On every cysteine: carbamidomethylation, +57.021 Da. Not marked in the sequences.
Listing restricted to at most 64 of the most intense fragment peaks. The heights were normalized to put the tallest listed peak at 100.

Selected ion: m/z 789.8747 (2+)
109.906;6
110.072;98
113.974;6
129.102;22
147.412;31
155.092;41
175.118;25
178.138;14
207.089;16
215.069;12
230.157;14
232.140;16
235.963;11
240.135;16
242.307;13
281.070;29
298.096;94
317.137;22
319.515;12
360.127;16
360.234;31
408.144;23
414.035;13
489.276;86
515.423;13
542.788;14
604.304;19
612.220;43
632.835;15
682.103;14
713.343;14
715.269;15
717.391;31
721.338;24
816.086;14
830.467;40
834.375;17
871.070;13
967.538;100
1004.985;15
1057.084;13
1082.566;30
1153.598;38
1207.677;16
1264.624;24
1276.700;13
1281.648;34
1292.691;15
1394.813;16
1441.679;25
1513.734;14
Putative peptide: HCQADHLLDEKGR (99%)
Elemental formula: C64H103N23O22S; Monoisotopic mass: 1577.7369 Da; Mass error: -1.3 ppm; Explained intensity: 60%; Measured neutral mass: 1577.735 Da; Residues the ladder does not order: none
Identified fragments: 110.07 immonium H | 175.12 y1 | 232.14 y2 | 298.10 b2 | 360.23 y3 | 408.14 b3-H2O | 489.28 y4 | 604.30 y5 | 612.22 b5 | 717.39 y6 | 721.34 y12++ | 830.47 y7 | 967.54 y8 | 1082.57 y9 | 1153.60 y10 | 1264.62 y11-NH3 | 1281.65 y11 | 1441.68 y12

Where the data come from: Sample conditions: run type: standard. Acquired with HCD fragmentation. Origin: chemical peptide synthesis.